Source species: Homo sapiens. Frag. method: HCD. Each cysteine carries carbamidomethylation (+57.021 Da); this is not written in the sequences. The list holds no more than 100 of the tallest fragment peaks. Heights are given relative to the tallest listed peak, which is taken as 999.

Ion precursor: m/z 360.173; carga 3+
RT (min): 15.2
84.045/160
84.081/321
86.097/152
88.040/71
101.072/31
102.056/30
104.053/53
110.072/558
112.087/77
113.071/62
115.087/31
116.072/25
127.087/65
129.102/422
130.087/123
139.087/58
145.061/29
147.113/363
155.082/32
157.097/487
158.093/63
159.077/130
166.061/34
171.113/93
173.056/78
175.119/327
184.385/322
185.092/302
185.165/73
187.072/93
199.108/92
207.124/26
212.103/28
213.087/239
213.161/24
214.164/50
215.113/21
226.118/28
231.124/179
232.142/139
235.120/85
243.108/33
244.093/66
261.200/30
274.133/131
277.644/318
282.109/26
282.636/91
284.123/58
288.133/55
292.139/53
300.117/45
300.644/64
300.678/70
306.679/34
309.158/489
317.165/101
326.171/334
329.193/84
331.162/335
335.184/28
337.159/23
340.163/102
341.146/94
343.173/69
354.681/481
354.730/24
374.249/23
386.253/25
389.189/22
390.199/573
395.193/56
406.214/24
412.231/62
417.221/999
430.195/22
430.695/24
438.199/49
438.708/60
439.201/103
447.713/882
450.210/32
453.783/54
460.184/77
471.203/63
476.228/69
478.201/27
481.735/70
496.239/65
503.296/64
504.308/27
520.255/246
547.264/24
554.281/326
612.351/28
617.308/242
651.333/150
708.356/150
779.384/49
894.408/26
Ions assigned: Q-NH3 immonium (84.045); D immonium (88.040); Q immonium (101.072); H immonium (110.072); R-NH3 immonium (112.087); int(GP-CO) (127.087); int(GP) (155.082); a2 (157.097); y1-NH3 (158.093); int(DA-CO) (159.077); y1 (175.119); b2 (185.092); int(DA) (187.072); int(PH-CO) (207.124); int(PD) (213.087); y2-NH3 (215.113); int(AGP) (226.118); y2 (232.142); int(PH) (235.120); int(GQG) (243.108); int(DAG) (244.093); y5 2+ (277.644); b3-H2O (282.109); int(PDA) (284.123); int(GPH) (292.139); b3 (300.117); y6 2+ (326.171); y10 3+ (331.162); int(PDAG) (341.146); y3-NH3 (343.173); y7 2+ (354.681); y8 2+ (390.199); y4 (417.221); int(PDAGP) (438.199); y9-H2O 2+ (438.708); y9-NH3 2+ (439.201); y9 2+ (447.713); y10 2+ (496.239); y5 (554.281); y6 (651.333); y7 (708.356)
Sequence: SPDAGPHGQGR
Confidence: 0.99
Other contenders: none in contention
Modified residues: none; Explained intensity: 61%; Bond coverage: 9 of 10; Taxon: Homo sapiens